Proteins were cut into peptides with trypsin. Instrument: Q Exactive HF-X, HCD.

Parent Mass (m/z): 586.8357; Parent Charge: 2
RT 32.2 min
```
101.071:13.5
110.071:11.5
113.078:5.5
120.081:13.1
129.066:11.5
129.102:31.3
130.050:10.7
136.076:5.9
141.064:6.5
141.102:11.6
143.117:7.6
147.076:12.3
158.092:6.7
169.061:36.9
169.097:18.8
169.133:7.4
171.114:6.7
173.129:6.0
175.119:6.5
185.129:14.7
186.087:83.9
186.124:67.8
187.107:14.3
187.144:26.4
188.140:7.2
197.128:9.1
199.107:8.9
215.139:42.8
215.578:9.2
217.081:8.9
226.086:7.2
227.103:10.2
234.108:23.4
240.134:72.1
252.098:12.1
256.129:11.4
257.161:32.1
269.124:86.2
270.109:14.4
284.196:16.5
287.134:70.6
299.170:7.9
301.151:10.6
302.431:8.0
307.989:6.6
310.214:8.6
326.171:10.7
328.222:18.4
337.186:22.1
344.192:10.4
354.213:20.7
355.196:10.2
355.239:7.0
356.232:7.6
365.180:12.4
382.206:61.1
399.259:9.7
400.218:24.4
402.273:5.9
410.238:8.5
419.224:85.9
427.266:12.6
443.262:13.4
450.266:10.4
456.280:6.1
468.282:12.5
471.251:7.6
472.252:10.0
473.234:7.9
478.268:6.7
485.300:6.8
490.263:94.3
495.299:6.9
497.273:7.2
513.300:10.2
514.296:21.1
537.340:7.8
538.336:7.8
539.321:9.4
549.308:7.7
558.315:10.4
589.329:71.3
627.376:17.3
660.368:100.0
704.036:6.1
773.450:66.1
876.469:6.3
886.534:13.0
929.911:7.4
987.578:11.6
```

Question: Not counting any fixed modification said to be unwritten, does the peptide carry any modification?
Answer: Yes, record carbamidomethylation on K9.

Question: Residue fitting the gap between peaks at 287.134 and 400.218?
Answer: gap=113.084; residue=leucine or isoleucine (L/I); residue mass=113.084

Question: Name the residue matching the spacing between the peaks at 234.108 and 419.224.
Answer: The residue mass of lysine (K) with carbamidomethylation is 185.116, which matches the gap of 185.116.

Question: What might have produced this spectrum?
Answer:
1. GQTLLAVAK(+57.02)SQ, fairly confident

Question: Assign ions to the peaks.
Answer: {"imm. Q": 101.07, "y1-18": 129.07, "y1-17": 130.05, "internal AV-28": 143.12, "y1": 147.08, "a2": 158.09, "b2-17": 169.06, "internal AV": 171.11, "internal LA": 185.13, "b2": 186.09, "internal TL-28": 187.14, "internal TL-18": 197.13, "internal TL": 215.14, "y2-17": 217.08, "y2": 234.11, "internal AK(+57.02)": 257.16, "b3-18": 269.12, "b3-17": 270.11, "internal LAV": 284.20, "b3": 287.13, "internal TLL-18": 310.21, "internal TLL": 328.22, "internal AK(+57.02)S": 344.19, "b4-18": 382.21, "internal TLLA": 399.26, "b4": 400.22, "y3": 419.22, "internal AVAK(+57.02)": 427.27, "internal VAK(+57.02)S": 443.26, "internal QTLL": 456.28, "y4-18": 472.25, "y4-17": 473.23, "y4": 490.26, "b5": 513.30, "y5": 589.33, "y6": 660.37, "y7": 773.45, "y8": 886.53, "y9": 987.58}

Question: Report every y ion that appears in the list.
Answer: y1, y2, y3, y4, y5, y6, y7, y8 and y9.

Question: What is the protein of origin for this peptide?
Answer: Leucine-rich alpha-2-glycoprotein (LRG1, P02750), residues 337 to 347.